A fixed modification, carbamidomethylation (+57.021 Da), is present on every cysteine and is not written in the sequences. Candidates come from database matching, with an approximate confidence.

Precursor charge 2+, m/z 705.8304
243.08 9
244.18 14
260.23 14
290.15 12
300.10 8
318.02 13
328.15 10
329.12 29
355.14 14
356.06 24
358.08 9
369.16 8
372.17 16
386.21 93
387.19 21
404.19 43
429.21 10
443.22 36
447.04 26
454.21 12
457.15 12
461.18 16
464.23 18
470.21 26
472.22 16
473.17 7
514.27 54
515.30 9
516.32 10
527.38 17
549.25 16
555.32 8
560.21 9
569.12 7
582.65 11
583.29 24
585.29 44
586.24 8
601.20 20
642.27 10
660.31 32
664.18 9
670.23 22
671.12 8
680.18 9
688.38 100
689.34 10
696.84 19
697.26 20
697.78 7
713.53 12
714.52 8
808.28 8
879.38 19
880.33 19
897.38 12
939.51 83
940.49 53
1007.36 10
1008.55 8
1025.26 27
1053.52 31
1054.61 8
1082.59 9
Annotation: 329.12: y3, 358.08: b3, 369.16: y4-NH3, 386.21: y4, 387.19: y4 M+1, 454.21: b4-H2O, 470.21: y9 2+, 472.22: b4, 514.27: y5, 515.30: y5 M+1, 527.38: y10 2+, 569.12: b5, 585.29: y6, 586.24: y6 M+1, 696.84: precursor-H2O 2+, 808.28: b7-H2O, 879.38: b8-H2O, 897.38: b8, 939.51: y9, 940.49: y9 M+1, 1007.36: b9-H2O, 1053.52: y10, 1054.61: y10 M+1, 1082.59: b10
Candidates, best first:
1. EVENPEQAQGPGR (very strong, 99%)
PTMs: none
Formula: C57H91N19O23
Calculated monoisotopic mass: 1409.6535 Da
Precursor mass error: -5.2 ppm
Bond coverage: 7 of 12
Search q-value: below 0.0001
Protein match: Serine/threonine-protein phosphatase (AB1Y20_007978, A0AB34IVT8)

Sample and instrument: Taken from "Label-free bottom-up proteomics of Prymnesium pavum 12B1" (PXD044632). Sample origin: Prymnesium parvum. Recorded for this sample: strain: 12B1; material: lyophilized cell pellet; extract: tryptic peptides (urea/SDS lysate). Protease used: trypsin. Instrument = Orbitrap Fusion; fragmentation = CID. MS2 resolution: low (0.5 m/z tolerance).